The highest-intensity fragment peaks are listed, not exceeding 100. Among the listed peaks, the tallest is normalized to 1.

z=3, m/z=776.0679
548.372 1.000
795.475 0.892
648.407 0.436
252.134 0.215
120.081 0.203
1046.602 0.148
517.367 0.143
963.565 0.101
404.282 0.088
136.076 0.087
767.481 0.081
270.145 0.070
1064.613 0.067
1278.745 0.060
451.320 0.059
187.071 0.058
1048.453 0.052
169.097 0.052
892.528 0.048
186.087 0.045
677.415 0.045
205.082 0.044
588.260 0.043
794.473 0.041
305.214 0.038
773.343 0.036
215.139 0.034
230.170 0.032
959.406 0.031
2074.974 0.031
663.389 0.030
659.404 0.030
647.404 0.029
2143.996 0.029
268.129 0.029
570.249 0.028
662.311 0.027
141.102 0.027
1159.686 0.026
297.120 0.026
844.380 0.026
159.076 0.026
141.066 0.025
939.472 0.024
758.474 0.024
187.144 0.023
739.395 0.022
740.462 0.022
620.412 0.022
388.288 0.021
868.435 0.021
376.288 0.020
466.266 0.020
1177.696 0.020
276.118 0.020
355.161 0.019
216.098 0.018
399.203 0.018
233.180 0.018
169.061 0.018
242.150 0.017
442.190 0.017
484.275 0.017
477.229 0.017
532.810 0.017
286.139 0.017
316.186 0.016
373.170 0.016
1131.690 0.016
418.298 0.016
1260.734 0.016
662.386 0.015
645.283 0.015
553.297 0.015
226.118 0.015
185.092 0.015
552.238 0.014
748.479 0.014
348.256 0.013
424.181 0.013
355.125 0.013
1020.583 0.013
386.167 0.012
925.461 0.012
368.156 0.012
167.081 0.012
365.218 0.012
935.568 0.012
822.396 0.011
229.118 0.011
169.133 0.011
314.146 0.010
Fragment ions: 205.082 is y2, 276.118 is y3, 1048.453 is y11, 404.282 is b1, 517.367 is b2, 648.407 is b3, 795.475 is b4, 892.528 is b5, 963.565 is b6, 1064.613 is b7, 1177.696 is b8, 1278.745 is b9, 187.071 is y2-H2O, 386.167 is y4-H2O, 1046.602 is b7-H2O, 1159.686 is b8-H2O, 1260.734 is b9-H2O, 376.288 is a1, 620.412 is a3, 767.481 is a4, 935.568 is a6, 141.102 is int PA-CO, 167.081 is int PS-H2O, 169.097 is int PA, 185.092 is int PS, 186.087 is int QG, 187.144 is int TL-CO, 215.139 is int TL, 216.098 is int SQ, 252.134 is int PAT-H2O, 268.129 is int TPS-H2O, 270.145 is int PAT, 286.139 is int TPS, 314.146 is int QGQ, 316.186 is int TLT, 373.170 is int PSTS, 484.275 is int PATLT, 588.260 is int PSTSSQ, 120.081 is imm(F), 305.214 is tag ion
Proposed sequence: (tmtpro)-VLMFPATLTPSTSSQGQADA - 0.99
Chemical formula: C95[13C]7H165N23[15N]2O34S
Calculated monoisotopic mass: 2325.1847 Da
Backbone bonds with an ion: 11 of 19
Taxon: Rattus norvegicus
Order taken from the database: P10-Q17, D19-A20

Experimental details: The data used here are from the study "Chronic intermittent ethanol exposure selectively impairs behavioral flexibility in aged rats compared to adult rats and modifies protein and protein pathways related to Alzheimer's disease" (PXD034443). The biological source of the sample is Rattus norvegicus. Recorded for this sample: material: hippocampus; time: aged (70 weeks old at start); tmt mix: ethanol gavage and water gavage rats; fraction: 16. The protein sample was treated with trypsin for digestion. Data were collected on Q Exactive HF.